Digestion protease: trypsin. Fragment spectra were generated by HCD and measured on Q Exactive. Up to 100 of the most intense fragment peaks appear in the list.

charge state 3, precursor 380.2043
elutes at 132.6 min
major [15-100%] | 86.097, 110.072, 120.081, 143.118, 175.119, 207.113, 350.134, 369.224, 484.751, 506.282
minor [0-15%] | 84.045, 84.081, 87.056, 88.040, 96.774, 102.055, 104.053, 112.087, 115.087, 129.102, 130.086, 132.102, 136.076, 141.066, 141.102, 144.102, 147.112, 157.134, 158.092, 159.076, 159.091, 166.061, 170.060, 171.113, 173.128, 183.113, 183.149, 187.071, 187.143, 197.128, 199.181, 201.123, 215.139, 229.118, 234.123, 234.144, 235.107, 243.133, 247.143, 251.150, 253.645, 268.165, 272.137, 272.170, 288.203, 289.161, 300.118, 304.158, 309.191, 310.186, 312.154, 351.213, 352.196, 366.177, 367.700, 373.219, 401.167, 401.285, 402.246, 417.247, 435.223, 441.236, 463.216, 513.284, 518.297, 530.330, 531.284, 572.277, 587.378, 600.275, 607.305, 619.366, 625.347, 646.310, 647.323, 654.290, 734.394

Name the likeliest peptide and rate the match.
GISFDIHPPR
Estimated confidence: secure, 99%
Could also be: none close

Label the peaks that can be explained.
{"y1+": 175.119, "y2+": 272.170, "y3+": 369.224, "y4+": 506.282, "y4++": 253.645, "y5+": 619.366, "y5++": 310.186, "y6+": 734.394, "y6++": 367.700, "y7++": 441.236, "y8++": 484.751, "b2+": 171.113, "y1-NH3+": 158.092, "y3-H2O+": 351.213, "y3-NH3+": 352.196, "a2+": 143.118, "IS-CO internal": 173.128, "IS-H2O internal": 183.113, "IS internal": 201.123, "SF-CO internal": 207.113, "DI internal": 229.118, "SF internal": 235.107, "IH internal": 251.150, "SFD internal": 350.134, "DIH internal": 366.177, "ISFD internal": 463.216, "imm. L/I": 86.097, "imm. D": 88.040, "imm. H": 110.072, "imm. R-NH3": 112.087, "imm. F": 120.081}

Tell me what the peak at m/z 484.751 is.
m/z 484.751 corresponds to y8++, i.e. the last 8 residues (SFDIHPPR), charge 2+.